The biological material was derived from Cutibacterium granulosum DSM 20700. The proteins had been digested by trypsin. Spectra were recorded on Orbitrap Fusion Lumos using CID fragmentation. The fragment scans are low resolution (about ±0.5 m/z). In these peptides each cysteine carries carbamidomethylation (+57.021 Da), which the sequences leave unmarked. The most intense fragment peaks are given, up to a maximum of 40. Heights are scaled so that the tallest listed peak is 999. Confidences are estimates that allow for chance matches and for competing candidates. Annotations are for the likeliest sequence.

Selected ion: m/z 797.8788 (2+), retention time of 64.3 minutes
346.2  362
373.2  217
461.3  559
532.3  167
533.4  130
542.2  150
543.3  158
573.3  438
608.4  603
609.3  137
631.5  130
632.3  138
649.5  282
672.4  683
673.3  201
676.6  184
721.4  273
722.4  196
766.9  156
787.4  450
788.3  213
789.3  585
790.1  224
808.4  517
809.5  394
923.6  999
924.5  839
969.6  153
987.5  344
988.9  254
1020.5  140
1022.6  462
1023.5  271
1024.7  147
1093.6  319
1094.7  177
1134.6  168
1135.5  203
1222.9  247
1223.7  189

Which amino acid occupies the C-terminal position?
It is arginine (R).

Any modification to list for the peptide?
No, nothing to report.

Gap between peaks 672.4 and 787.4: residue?
Between the peaks lies a gap of 115.0, matching aspartate (D), for which the residue mass is 115.0.

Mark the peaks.
y3 (346.2) | y4 (461.3) | y5 (608.4) | y6 (721.4) | y7 (808.4) | y8 (923.6) | y9 (1022.6) | y10 (1093.6) | b3 (373.2) | b5 (573.3) | b6 (672.4) | b7 (787.4) | b9 (987.5) | b10 (1134.6) | b9-H2O (969.6) | p-H2O^2+ (789.3) | y5 13C (609.3) | b6 13C (673.3) | b7 13C (788.3) | y9 13C (1023.5) | y10 13C (1094.7)

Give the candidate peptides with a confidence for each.
MLQEAVDSLFDNGR
Certainty: very strong

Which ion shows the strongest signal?
Peak m/z 923.6 -> y8: the last 8 residues (DSLFDNGR), charge 1+.

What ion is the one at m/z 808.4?
At m/z 808.4 the ion is y7, which denotes the last 7 residues (SLFDNGR), charge 1+.